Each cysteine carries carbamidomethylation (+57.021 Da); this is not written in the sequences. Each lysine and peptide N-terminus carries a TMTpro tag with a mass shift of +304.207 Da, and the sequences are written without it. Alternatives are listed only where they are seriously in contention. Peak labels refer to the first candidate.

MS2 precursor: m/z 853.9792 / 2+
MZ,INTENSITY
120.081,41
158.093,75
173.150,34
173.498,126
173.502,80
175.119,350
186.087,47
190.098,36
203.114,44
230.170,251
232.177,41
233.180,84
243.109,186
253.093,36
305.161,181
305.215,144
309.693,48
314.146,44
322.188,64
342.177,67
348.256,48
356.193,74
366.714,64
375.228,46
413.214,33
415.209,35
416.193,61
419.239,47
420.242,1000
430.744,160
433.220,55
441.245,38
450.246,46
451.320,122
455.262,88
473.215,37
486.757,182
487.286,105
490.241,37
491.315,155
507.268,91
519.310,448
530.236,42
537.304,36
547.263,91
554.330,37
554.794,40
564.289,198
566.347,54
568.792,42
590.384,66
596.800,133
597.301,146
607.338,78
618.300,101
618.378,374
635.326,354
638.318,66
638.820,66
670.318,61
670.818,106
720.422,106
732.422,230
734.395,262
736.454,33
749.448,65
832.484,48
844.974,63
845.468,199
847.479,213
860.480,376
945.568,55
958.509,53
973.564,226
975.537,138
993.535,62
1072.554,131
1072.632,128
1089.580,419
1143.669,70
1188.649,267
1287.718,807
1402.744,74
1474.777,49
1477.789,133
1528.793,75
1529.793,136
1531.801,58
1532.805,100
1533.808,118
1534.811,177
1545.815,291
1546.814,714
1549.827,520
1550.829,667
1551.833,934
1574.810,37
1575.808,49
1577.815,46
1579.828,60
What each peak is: y1+ = 175.119, y2+ = 322.188, y3+ = 450.246, y4+ = 507.268, y5+ = 564.289, y6+ = 635.326, y7+ = 734.395, y8+ = 847.479, y9+ = 975.537, y10+ = 1089.580, y11+ = 1188.649, y12+ = 1287.718, b1+ = 420.242, b2+ = 519.310, b3+ = 618.378, b4+ = 732.422, b5+ = 860.480, b6+ = 973.564, b7+ = 1072.632, b8+ = 1143.669, y1-NH3+ = 158.093, y2-NH3+ = 305.161, y3-NH3+ = 433.220, y4-NH3+ = 490.241, y5-NH3+ = 547.263, y6-NH3+ = 618.300, y9-NH3+ = 958.509, y10-NH3+ = 1072.554, a2+ = 491.315, a3+ = 590.384, a5+ = 832.484, a6+ = 945.568, precursor-H2O++ = 844.974, precursor-NH3++ = 845.468, GQ internal = 186.087, NQ internal = 243.109, AGGQ internal = 314.146, VNQ internal = 342.177, NQL internal = 356.193, VVNQ internal = 441.245, VNQL internal = 455.262, immonium F = 120.081, whole tag = 305.215
Interpretation: DVVNQLVAGGQFR
Confidence: near certain, 99%
Modified residues: only the fixed ones
Chemical formula: C69[13C]7H124N20[15N]2O22
Theoretical neutral mass: 1705.9436 Da
Mass error: +0.1 ppm
Intensity explained: 53%
Backbone bonds with an ion: 12 of 12
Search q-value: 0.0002
From protein: Synaptophysin (Syp, P07825)
Location: 2-14
Taxon: Rattus norvegicus
Neutral mass: 1705.944 Da
Order not fixed by the main ion series: none

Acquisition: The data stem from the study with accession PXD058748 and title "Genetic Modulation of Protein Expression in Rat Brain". The sample is from Rattus norvegicus. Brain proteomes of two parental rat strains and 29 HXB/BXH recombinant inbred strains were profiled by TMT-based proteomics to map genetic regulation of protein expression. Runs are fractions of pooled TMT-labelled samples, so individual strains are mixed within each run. Recorded for this sample: material: whole brain. The digestion used trypsin. The peptide ions were fragmented by HCD; the mass spectrometer was Orbitrap Fusion.